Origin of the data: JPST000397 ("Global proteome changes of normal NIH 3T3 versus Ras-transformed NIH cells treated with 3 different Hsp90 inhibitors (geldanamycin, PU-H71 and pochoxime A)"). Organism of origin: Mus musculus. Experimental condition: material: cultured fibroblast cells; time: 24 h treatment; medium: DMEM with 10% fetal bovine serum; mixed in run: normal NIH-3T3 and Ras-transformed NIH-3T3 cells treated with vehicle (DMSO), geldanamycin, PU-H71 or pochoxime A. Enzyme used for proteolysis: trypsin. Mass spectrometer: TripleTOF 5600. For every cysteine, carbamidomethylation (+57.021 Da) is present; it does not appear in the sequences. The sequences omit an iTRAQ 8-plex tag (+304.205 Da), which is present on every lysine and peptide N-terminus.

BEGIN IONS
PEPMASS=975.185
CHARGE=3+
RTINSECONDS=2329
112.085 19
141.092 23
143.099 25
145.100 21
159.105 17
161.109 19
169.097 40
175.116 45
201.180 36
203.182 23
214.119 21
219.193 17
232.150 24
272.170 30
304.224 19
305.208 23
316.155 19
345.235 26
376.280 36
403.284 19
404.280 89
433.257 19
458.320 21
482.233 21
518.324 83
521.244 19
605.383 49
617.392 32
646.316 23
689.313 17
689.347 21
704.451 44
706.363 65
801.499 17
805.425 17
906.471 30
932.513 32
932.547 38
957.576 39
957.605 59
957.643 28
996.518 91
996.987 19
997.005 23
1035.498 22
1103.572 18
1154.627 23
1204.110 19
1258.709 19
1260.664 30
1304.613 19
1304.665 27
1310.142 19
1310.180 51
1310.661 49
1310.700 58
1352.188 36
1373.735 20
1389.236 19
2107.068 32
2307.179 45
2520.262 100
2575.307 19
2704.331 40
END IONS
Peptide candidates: {"VNVTVDYIRPASPATETVPAFSER": 0.99}
Modifications: only the fixed ones | Molecular formula: C123[13C]7H207N34[15N]O41 | Monoisotopic mass: 2922.5394 Da | Explained intensity: 47% | Bond coverage: 13 of 23 | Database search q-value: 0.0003 | Stretches of unproven order: Y7-S12, P13-T15, P19-S22
Peak assignments: 169.097 = int(PA), 175.116 = y(1), 214.119 = int(NV), 376.280 = a(1), 404.280 = b(1), 433.257 = int(YIR), 518.324 = b(2), 521.244 = y(4)-NH3, 617.392 = b(3), 689.313 = y(6)-NH3, 706.363 = y(6), 805.425 = y(7), 906.471 = y(8), 932.547 = b(6), 996.518 = y(18)²⁺, 1035.498 = y(9), 1103.572 = y(20)²⁺, 1260.664 = y(23)²⁺, 1304.665 = y(12), 1310.700 = b(22)²⁺, 2107.068 = y(19), 2307.179 = y(21), 2520.262 = y(23)